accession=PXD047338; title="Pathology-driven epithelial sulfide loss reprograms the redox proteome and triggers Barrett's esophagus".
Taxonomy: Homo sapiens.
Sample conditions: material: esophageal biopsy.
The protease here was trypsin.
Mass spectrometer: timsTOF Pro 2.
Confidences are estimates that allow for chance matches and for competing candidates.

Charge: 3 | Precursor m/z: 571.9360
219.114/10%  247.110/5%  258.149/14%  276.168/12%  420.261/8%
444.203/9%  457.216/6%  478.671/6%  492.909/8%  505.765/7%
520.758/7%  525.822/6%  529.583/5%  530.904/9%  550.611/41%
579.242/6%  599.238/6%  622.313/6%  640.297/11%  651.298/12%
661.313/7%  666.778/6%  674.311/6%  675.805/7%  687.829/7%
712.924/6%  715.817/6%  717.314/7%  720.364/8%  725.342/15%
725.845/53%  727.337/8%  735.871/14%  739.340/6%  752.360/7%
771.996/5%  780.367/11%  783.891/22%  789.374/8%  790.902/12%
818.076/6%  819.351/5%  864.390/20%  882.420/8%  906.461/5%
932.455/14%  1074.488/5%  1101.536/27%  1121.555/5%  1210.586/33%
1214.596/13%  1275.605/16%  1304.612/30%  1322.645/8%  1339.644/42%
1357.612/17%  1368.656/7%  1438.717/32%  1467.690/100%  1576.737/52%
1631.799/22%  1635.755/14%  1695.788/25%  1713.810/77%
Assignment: M(+15.99)VQEAEKYKAEDEK (confidence 90%)
PTMs: oxidation on M1
Calculated monoisotopic mass: 1712.7927 Da
Precursor error: -3.8 ppm
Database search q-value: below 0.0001
Measured neutral mass: 1712.786 Da
Peak assignments: y7 (882.420), y8++ (505.765), y10 (1210.586), y11 (1339.644), y12 (1467.690), y13++ (783.891), b2 (247.110), y2-H2O (258.149), y9-H2O (1121.555), y11-H2O++ (661.313), y12-H2O++ (725.342), y12-NH3++ (725.845), b6-CH4SO (640.297), a2 (219.114), prec (1713.810), internal KYK (420.261)